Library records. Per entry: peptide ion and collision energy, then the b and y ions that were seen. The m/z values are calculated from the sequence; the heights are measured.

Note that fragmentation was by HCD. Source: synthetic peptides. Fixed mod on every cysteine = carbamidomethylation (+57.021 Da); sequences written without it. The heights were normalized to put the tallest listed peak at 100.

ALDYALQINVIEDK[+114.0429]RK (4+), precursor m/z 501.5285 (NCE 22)
[185.128] 15 [b(2)]
[273.180] 3 [y(3)^2]
[300.155] 6 [b(3)]
[330.693] 1 [y(4)^2]
[372.544] 2 [y(8)^3]
[395.214] 3 [y(5)^2]
[410.238] 10 [y(9)^3]
[451.756] 22 [y(6)^2]
[452.925] 6 [y(10)^3]
[463.219] 11 [b(4)]
[490.619] 5 [y(11)^3]
[501.291] 51 [y(7)^2]
[514.298] 3 [y(12)^3]
[534.256] 36 [b(5)]
[545.352] 1 [y(3)]
[558.312] 86 [y(8)^2]
[568.653] 5 [y(13)^3]
[606.995] 7 [y(14)^3]
[614.854] 100 [y(9)^2]
[644.690] 2 [y(15)^3]
[647.340] 19 [b(6)]
[660.379] 1 [y(4)]
[678.883] 57 [y(10)^2]
[735.425] 24 [y(11)^2]
[770.944] 32 [y(12)^2]
[775.398] 18 [b(7)]
[852.476] 1 [y(13)^2]
[888.483] 2 [b(8)]
[902.505] 2 [y(6)]
[1002.525] 1 [b(9)]

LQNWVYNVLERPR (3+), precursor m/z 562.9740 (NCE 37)
[175.119] 21 [y(1)]
[214.640] 2 [y(3)^2]
[242.150] 37 [b(2)]
[272.172] 21 [y(2)]
[335.703] 2 [y(5)^2]
[356.193] 7 [b(3)]
[385.238] 3 [y(6)^2]
[428.273] 17 [y(3)]
[442.259] 10 [y(7)^2]
[523.791] 60 [y(8)^2]
[557.315] 6 [y(4)]
[573.325] 54 [y(9)^2]
[666.365] 41 [y(10)^2]
[670.399] 17 [y(5)]
[723.386] 100 [y(11)^2]
[769.468] 6 [y(6)]
[787.415] 15 [y(12)^2]
[883.511] 9 [y(7)]
[1046.574] 16 [y(8)]
[1130.599] 1 [b(9)]
[1145.643] 5 [y(9)]
[1331.722] 1 [y(10)]

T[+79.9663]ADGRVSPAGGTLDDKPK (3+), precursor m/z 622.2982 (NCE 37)
[147.113] 17 [y(1)]
[244.166] 100 [y(2)]
[372.261] 40 [y(3)]
[408.727] 9 [y(7)^2]
[487.287] 43 [y(4)]
[549.793] 12 [y(11)^2]
[602.314] 83 [y(5)]
[715.398] 41 [y(6)]
[749.405] 23 [y(15)^2]
[806.918] 31 [y(16)^2]
[816.446] 8 [y(7)]
[842.437] 36 [y(17)^2]
[873.468] 23 [y(8)]
[930.489] 83 [y(9)]
[992.420] 6 [b(10)]
[1001.526] 31 [y(10)]

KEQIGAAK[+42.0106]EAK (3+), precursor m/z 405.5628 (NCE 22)
[147.113] 10 [y(1)]
[218.150] 12 [y(2)]
[250.147] 4 [b(4)^2]
[258.145] 3 [b(2)]
[259.153] 4 [y(4)^2]
[278.658] 37 [b(5)^2]
[294.671] 40 [y(5)^2]
[314.177] 5 [b(6)^2]
[330.190] 33 [y(6)^2]
[347.193] 17 [y(3)]
[358.701] 23 [y(7)^2]
[386.203] 55 [b(3)]
[499.287] 22 [b(4)]
[517.298] 78 [y(4)]
[543.793] 8 [y(10)^2]
[556.309] 61 [b(5)]
[588.335] 100 [y(5)]
[627.346] 48 [b(6)]
[659.372] 69 [y(6)]
[698.383] 4 [b(7)]
[716.394] 61 [y(7)]

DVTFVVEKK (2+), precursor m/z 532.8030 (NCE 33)
[147.113] 15 [y(1)]
[215.103] 62 [b(2)]
[275.208] 37 [y(2)]
[301.697] 2 [y(5)^2]
[316.150] 28 [b(3)]
[375.231] 8 [y(6)^2]
[404.250] 28 [y(3)]
[425.755] 35 [y(7)^2]
[463.219] 8 [b(4)]
[503.319] 49 [y(4)]
[562.287] 5 [b(5)]
[602.387] 74 [y(5)]
[749.456] 61 [y(6)]
[850.503] 100 [y(7)]

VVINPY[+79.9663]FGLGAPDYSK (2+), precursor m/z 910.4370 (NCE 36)
[147.113] 8 [y(1)]
[199.144] 59 [b(2)]
[234.145] 19 [y(2)]
[312.228] 8 [b(3)]
[397.208] 27 [y(3)]
[426.271] 3 [b(4)]
[512.235] 5 [y(4)]
[609.288] 100 [y(5)]
[680.325] 14 [y(6)]
[697.805] 37 [y(12)^2]
[737.346] 40 [y(7)]
[850.430] 12 [y(8)]
[907.452] 28 [y(9)]
[1054.520] 28 [y(10)]
[1297.550] 7 [y(11)]
[1394.603] 15 [y(12)]
[1508.646] 2 [y(13)]

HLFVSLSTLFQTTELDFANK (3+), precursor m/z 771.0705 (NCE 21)
[147.113] 8 [y(1)]
[251.150] 12 [b(2)]
[261.156] 28 [y(2)]
[332.193] 24 [y(3)]
[443.245] 14 [b(8)^2]
[469.235] 18 [y(8)^2]
[479.261] 26 [y(4)]
[497.287] 10 [b(4)]
[499.787] 34 [b(9)^2]
[519.759] 18 [y(9)^2]
[573.321] 42 [b(10)^2]
[583.788] 20 [y(10)^2]
[594.288] 38 [y(5)]
[637.351] 16 [b(11)^2]
[657.322] 30 [y(11)^2]
[687.874] 50 [b(12)^2]
[697.403] 28 [b(6)]
[707.372] 44 [y(6)]
[802.920] 8 [b(14)^2]
[836.415] 50 [y(7)]
[885.483] 40 [b(8)]
[907.962] 12 [y(16)^2]
[916.975] 8 [b(16)^2]
[937.463] 72 [y(8)]
[998.567] 82 [b(9)]
[1038.510] 100 [y(9)]
[1145.635] 30 [b(10)]
[1166.569] 42 [y(10)]
[1273.694] 16 [b(11)]
[1313.637] 36 [y(11)]

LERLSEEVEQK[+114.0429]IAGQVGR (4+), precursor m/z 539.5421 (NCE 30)
[166.108] 1 [y(3)^2]
[175.119] 5 [y(1)]
[230.137] 2 [y(4)^2]
[232.140] 23 [y(2)]
[243.134] 3 [b(2)]
[258.648] 3 [y(5)^2]
[294.167] 2 [y(6)^2]
[300.179] 2 [b(5)^2]
[331.209] 29 [y(3)]
[350.709] 6 [y(7)^2]
[364.701] 4 [b(6)^2]
[399.235] 5 [b(3)]
[429.222] 16 [b(7)^2]
[459.267] 12 [y(4)]
[471.778] 13 [y(8)^2]
[478.756] 8 [b(8)^2]
[485.919] 3 [b(11)^3]
[512.319] 4 [b(4)]
[516.289] 70 [y(5)]
[535.807] 9 [y(9)^2]
[543.277] 4 [b(9)^2]
[587.326] 100 [y(6)]
[599.351] 7 [b(5)]
[600.328] 10 [y(10)^2]
[607.307] 4 [b(10)^2]
[649.862] 8 [y(11)^2]
[681.359] 3 [y(17)^3]
[700.410] 30 [y(7)]
[714.384] 5 [y(12)^2]
[728.394] 39 [b(6)]
[784.918] 3 [b(12)^2]
[857.436] 74 [b(7)]
[942.548] 6 [y(8)]
[956.505] 23 [b(8)]
[1085.547] 8 [b(9)]
[1213.606] 6 [b(10)]

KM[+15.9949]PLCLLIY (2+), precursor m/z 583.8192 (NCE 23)
[182.081] 24 [y(1)]
[276.138] 3 [b(2)]
[295.165] 32 [y(2)]
[323.656] 1 [b(5)^2]
[380.198] 19 [b(6)^2]
[408.249] 2 [y(3)]
[436.740] 68 [b(7)^2]
[486.274] 3 [b(4)]
[493.282] 40 [b(8)^2]
[646.305] 4 [b(5)]
[681.364] 2 [y(5)]
[759.389] 28 [b(6)]
[872.473] 100 [b(7)]
[891.501] 3 [y(7)]
[985.557] 26 [b(8)]

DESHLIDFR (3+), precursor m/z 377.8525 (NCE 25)
[175.119] 7 [y(1)]
[219.111] 2 [y(3)^2]
[245.077] 10 [b(2)]
[275.653] 1 [y(4)^2]
[322.187] 100 [y(2)]
[400.724] 14 [y(6)^2]
[437.214] 59 [y(3)]
[444.240] 50 [y(7)^2]
[469.168] 7 [b(4)]
[508.762] 7 [y(8)^2]
[550.298] 25 [y(4)]
[582.252] 5 [b(5)]
[663.382] 40 [y(5)]
[695.336] 3 [b(6)]

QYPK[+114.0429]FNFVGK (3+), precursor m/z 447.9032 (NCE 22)
[147.113] 5 [y(1)]
[204.134] 24 [y(2)]
[225.639] 3 [y(4)^2]
[282.661] 4 [y(5)^2]
[292.129] 13 [b(2)]
[303.203] 26 [y(3)]
[316.164] 3 [b(4)^2]
[356.195] 5 [y(6)^2]
[389.182] 3 [b(3)]
[389.698] 3 [b(5)^2]
[446.719] 2 [b(6)^2]
[450.271] 36 [y(4)]
[477.264] 6 [y(7)^2]
[520.253] 2 [b(7)^2]
[525.790] 100 [y(8)^2]
[564.314] 36 [y(5)]
[607.322] 5 [y(9)^2]
[631.320] 1 [b(4)]
[711.382] 18 [y(6)]

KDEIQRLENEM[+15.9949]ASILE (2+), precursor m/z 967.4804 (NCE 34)
[148.060] 55 [y(1)]
[244.129] 45 [b(2)]
[261.145] 100 [y(2)]
[373.172] 15 [b(3)]
[486.256] 20 [b(4)]
[563.796] 28 [b(9)^2]
[614.314] 37 [b(5)]
[628.318] 83 [b(10)^2]
[660.827] 27 [y(11)^2]
[701.835] 85 [b(11)^2]
[737.354] 62 [b(12)^2]
[770.416] 36 [b(6)]
[780.870] 69 [b(13)^2]
[883.500] 28 [b(7)]

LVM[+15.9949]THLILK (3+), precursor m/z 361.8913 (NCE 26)
[147.113] 49 [y(1)]
[213.160] 16 [b(2)]
[260.197] 30 [y(2)]
[299.655] 4 [b(5)^2]
[312.216] 11 [y(5)^2]
[356.197] 5 [b(6)^2]
[362.739] 13 [y(6)^2]
[373.281] 15 [y(3)]
[412.739] 1 [b(7)^2]
[436.257] 100 [y(7)^2]
[485.791] 99 [y(8)^2]
[486.365] 17 [y(4)]
[598.302] 18 [b(5)]
[623.424] 26 [y(5)]
[711.386] 24 [b(6)]
[724.472] 48 [y(6)]
[824.470] 15 [b(7)]
[871.507] 11 [y(7)]